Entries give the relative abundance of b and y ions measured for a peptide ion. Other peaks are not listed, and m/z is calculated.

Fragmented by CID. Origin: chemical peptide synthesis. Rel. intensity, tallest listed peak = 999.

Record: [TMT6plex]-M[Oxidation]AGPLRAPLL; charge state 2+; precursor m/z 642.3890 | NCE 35
245.186 40 y2
285.192 100 y5++
342.239 270 y3
377.206 410 b1
390.261 70 y7++
413.276 280 y4
418.771 10 y8++
436.255 659 b6++
448.243 200 b2
471.773 430 b7++
505.264 190 b3
520.300 180 b8++
569.377 220 y5
576.842 999 b9++
602.317 30 b4
682.461 30 y6
715.401 190 b5
779.514 320 y7
836.535 500 y8
871.502 150 b6
907.572 779 y9
942.539 120 b7
1152.676 10 b9

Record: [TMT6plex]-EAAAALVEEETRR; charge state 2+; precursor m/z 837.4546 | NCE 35
331.220 66 y2
359.213 92 b1
430.250 145 b2
432.268 105 y3
459.736 39 y7++
501.287 145 b3
516.278 13 y8++
551.796 26 y9++
561.310 92 y4
572.324 171 b4
587.315 26 y10++
622.833 26 y11++
643.361 171 b5
658.352 460 y12++
690.353 171 y5
750.399 355 b12++
756.445 276 b6
819.396 999 y6
855.514 145 b7
918.464 66 y7
984.556 276 b8
1031.548 66 y8
1102.585 53 y9
1113.599 197 b9
1173.622 66 y10
1242.641 197 b10
1244.659 66 y11
1315.696 92 y12
1343.689 53 b11
1499.790 697 b12

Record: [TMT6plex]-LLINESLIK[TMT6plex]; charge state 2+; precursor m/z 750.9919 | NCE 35
343.254 569 b1
376.276 609 y1
456.338 759 b2
489.360 380 y2
569.422 609 b3
602.444 190 y3
683.465 250 b4
689.476 629 y4
812.508 529 b5
818.518 240 y5
899.540 300 b6
932.561 999 y6
1012.624 410 b7
1045.646 739 y7
1125.708 569 b8
1158.729 679 y8

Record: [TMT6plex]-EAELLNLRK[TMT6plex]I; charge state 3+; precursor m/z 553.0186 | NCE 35
323.234 60 y3++
359.213 270 b1
379.776 210 y4++
430.250 240 b2
436.798 140 y5++
489.360 769 y2
493.340 480 y6++
559.292 909 b3
584.848 320 b8++
614.403 150 y8++
645.461 40 y3
649.922 929 y9++
672.377 999 b4
758.545 30 y4
763.477 50 b9++
785.461 420 b5
872.588 50 y5
899.504 280 b6
985.672 30 y6
1012.588 60 b7
1098.756 10 y7
1168.689 10 b8

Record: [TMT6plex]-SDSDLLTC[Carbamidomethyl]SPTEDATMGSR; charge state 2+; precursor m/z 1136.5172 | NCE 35
432.229 230 b2
450.213 20 y4
519.261 50 b3
551.261 40 y5
622.298 659 y6
634.288 999 b4
737.325 140 y7
747.372 380 b5
860.456 490 b6
866.367 40 y8
961.504 160 b7
967.415 30 y9
978.420 30 y18++
1064.468 370 y10
1121.535 110 b8
1151.500 220 y11
1208.567 140 b9
1311.530 240 y12
1406.667 20 b11
1412.578 529 y13
1525.662 250 y14
1535.710 90 b12
1638.746 539 y15
1650.737 400 b13
1721.774 30 b14
1753.773 30 y16
1822.821 50 b15
1840.805 240 y17
1953.862 20 b16
1955.832 30 y18

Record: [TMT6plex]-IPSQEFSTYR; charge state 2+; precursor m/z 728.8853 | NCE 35
343.254 330 b1
526.262 10 y4
527.339 10 b3
557.762 20 y9++
655.398 20 b4
673.330 90 y5
784.440 100 b5
802.373 20 y6
930.432 10 y7
931.509 40 b6
1017.464 20 y8
1018.541 30 b7
1114.516 999 y9
1119.588 20 b8
1282.652 20 b9

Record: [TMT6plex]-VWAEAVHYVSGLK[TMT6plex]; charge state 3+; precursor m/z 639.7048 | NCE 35
329.239 10 b1
376.276 150 y1
489.360 90 y2
511.785 999 b7++
516.806 160 y7++
546.381 230 y3
566.340 20 y8++
586.355 10 b3
593.316 659 b8++
601.858 20 y9++
633.413 360 y4
642.851 30 b9++
686.367 170 b10++
714.877 50 b11++
715.398 130 b4
732.482 370 y5
771.419 80 b12++
786.435 110 b5
794.938 20 y12++
885.503 350 b6
895.545 230 y6
1022.562 20 b7
1032.604 20 y7

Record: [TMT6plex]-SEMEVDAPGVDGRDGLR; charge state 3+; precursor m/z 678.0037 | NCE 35
337.191 130 y6++
345.224 120 y3
446.245 20 b2
460.251 10 y4
472.749 20 y9++
521.275 50 y10++
556.794 999 y11++
577.285 20 b3
614.307 20 y12++
663.842 50 y13++
706.328 70 b4
786.880 10 b13++
793.883 20 y15++
805.396 20 b5
844.393 130 b14++
920.423 400 b6
929.446 50 b16++
991.460 50 b7
1359.630 40 b11

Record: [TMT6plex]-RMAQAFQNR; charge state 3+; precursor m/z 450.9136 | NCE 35
175.119 337 y1
193.639 195 b1++
209.114 39 y3++
259.160 65 b2++
282.648 52 y4++
289.162 182 y2
294.678 156 b3++
318.167 39 y5++
358.707 311 b4++
382.196 52 y6++
386.271 182 b1
394.226 428 b5++
417.220 584 y3
467.760 675 b6++
483.235 104 y8++
517.312 246 b2
531.789 999 b7++
564.289 636 y4
588.349 934 b3
588.811 688 b8++
635.326 675 y5
716.407 65 b4
763.385 78 y6
787.445 78 b5
834.422 91 y7
934.513 65 b6
965.462 39 y8
1062.572 13 b7

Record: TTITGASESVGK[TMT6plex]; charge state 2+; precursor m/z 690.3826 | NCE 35
376.276 200 y1
417.234 50 b4
433.297 999 y2
474.256 10 b5
482.269 10 y8++
532.366 340 y3
545.293 60 b6
589.335 110 y10++
619.398 370 y4
632.325 70 b7
639.859 20 y11++
748.440 150 y5
761.368 90 b8
835.472 310 y6
848.400 80 b9
906.509 70 y7
947.468 140 b10
963.531 160 y8
1004.490 90 b11
1064.578 80 y9

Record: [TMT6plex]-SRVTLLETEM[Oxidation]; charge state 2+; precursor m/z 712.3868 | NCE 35
295.096 10 y2
393.755 20 b5++
396.144 30 y3
450.297 80 b6++
473.303 30 b2
514.819 330 b7++
525.186 10 y4
565.343 140 b8++
572.372 20 b3
629.864 999 b9++
638.270 160 y5
673.419 40 b4
751.354 10 y6
786.503 60 b5
899.588 120 b6
1028.630 170 b7
1129.678 60 b8
1258.720 80 b9

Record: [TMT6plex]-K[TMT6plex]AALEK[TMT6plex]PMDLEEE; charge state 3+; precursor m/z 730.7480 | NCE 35
294.218 45 b1++
329.736 68 b2++
365.255 114 b3++
421.797 91 b4++
486.318 204 b5++
519.230 91 y4
587.428 91 b1
658.465 23 b2
664.947 999 b6++
765.297 23 y6
778.994 68 b8++
836.507 454 b9++
842.586 23 b4
862.350 204 y7
893.049 182 b10++
957.570 477 b11++
971.629 68 b5
1022.092 159 b12++
1219.608 45 y8
1348.650 23 y9